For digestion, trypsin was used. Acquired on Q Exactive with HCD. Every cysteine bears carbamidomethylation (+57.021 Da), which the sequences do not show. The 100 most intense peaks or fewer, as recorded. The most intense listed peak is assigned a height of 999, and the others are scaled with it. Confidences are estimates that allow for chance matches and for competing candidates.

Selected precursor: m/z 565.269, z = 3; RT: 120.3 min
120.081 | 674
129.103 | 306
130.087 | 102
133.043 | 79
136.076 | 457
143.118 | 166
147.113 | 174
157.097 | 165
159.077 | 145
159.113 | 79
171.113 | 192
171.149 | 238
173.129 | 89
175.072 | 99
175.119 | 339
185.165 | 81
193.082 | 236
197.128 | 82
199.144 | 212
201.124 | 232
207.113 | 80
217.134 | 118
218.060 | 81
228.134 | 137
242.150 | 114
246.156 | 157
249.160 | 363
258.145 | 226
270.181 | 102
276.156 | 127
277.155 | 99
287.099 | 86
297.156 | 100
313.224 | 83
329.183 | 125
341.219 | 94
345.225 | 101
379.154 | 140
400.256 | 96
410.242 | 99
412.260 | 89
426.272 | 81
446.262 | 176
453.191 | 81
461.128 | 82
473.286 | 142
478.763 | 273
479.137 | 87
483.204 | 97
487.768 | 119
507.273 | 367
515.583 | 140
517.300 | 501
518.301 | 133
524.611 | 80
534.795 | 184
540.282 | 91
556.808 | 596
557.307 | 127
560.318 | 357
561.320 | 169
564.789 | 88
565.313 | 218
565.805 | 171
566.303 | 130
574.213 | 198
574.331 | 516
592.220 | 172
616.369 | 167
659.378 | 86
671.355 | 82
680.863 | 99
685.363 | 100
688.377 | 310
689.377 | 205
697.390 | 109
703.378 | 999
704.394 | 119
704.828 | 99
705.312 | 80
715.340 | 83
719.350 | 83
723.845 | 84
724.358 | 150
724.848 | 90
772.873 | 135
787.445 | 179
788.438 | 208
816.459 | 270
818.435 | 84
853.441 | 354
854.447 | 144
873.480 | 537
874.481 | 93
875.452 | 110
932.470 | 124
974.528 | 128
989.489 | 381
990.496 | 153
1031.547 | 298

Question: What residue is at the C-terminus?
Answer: Lysine [K].

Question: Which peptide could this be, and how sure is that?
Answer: GCCTIIGGGDSVAAVEK, firm

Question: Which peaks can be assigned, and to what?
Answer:
517.300	y5
989.489	y11
129.103	y1-H2O
258.145	y2-H2O
574.213	b5-H2O
446.262	y4
147.113	y1
592.220	b5
616.369	y6
990.496	y11 iso1
518.301	y5 iso1
276.156	y2
932.470	y10
875.452	y9
130.087	y1-NH3
479.137	b4
818.435	y8
461.128	b4-H2O
218.060	b2
705.312	b6
133.043	imm. C(cam)

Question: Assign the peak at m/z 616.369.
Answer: The peak at m/z 616.369 comes from y6, that is, the last 6 residues (VAAVEK), charge 1+.

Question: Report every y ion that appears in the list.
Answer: y1, y2, y4, y5, y6, y8, y9, y10 and y11.